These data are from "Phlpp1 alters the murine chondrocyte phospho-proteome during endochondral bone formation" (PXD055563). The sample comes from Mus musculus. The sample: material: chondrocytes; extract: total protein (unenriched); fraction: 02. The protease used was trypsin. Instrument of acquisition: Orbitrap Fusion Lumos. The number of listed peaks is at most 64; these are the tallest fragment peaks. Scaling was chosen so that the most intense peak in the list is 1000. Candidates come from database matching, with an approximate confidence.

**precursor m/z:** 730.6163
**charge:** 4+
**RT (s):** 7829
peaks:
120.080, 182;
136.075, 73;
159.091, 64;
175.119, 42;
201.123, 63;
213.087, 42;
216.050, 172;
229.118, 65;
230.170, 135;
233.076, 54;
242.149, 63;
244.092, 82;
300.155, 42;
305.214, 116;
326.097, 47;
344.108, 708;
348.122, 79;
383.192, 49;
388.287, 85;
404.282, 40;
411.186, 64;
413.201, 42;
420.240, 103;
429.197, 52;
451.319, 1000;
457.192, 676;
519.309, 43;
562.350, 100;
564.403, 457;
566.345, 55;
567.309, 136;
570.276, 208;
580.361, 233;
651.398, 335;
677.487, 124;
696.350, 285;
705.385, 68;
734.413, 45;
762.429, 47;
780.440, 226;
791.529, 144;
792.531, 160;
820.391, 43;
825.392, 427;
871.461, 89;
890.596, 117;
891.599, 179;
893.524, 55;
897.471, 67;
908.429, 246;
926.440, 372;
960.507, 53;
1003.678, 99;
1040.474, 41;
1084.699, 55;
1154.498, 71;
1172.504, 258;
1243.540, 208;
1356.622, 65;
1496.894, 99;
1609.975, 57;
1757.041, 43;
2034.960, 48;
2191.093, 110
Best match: [+304.2071]-DFEETMDALQADIDQLEAEK[+304.2071] [almost certain]
Modified residues: a TMTpro tag on the N-terminus and a TMTpro tag on K20; Chemical formula: C113[13C]14H201N25[15N]4O46S; Theoretical neutral mass: 2918.4352 Da; Mass error: +0.3 ppm; Share of listed intensity explained: 51%; Cleavages seen: 13 of 19; Source protein: Dynactin subunit 1 (Dctn1, O08788); Residues: 1011-1030; Taxon: Mus musculus
What each peak is:
mz,ion
120.080,imm(F)
201.123,int. DI-CO
229.118,int. DI
242.149,int. LQ
244.092,int. DQ
300.155,int. DAL
305.214,intact tag
348.122,int. TMD
420.240,b1
451.319,y1
562.350,y2-H2O
567.309,b2
580.361,y2
651.398,y3
696.350,b3
762.429,y4-H2O
780.440,y4
825.392,b4
893.524,y5
908.429,b5-H2O
926.440,b5
1154.498,b7-H2O
1172.504,b7
1243.540,b8
1356.622,b9